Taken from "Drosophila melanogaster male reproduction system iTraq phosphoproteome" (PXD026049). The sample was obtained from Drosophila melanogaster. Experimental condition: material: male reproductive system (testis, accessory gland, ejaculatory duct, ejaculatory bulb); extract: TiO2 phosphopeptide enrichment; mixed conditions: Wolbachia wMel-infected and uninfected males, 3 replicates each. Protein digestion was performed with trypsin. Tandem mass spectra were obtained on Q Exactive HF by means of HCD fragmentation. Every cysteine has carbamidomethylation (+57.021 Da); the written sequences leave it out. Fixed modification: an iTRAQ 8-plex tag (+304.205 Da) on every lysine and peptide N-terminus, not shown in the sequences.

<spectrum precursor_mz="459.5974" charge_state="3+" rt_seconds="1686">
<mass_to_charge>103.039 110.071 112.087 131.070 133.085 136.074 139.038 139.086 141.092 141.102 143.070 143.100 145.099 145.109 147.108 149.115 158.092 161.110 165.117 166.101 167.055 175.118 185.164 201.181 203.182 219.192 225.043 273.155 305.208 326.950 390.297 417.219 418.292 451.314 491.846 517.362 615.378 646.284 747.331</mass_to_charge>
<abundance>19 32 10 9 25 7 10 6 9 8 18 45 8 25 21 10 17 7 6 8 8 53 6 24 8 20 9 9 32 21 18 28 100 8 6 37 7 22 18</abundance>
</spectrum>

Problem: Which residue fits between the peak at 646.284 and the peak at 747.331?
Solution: A gap of 101.047 fits threonine (T), residue mass 101.048.

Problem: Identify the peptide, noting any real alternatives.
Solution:
1) IVITNDQNR | very strong, 99%

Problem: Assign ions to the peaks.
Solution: 175.118 [y_1 +R]; 417.219 [y_3 +QN]; 646.284 [y_5 +ND]; 747.331 [y_6 +T]; 418.292 [b_1 +I]; 517.362 [b_2 +V]; 158.092 [y_1-NH3]; 390.297 [a_1]; 112.087 [R-NH3 immonium]; 305.208 [whole tag]

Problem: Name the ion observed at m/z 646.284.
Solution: The peak at m/z 646.284 is the ion y_5, which here means the last 5 residues (NDQNR), charge 1+.

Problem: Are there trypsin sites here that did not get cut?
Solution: It has none.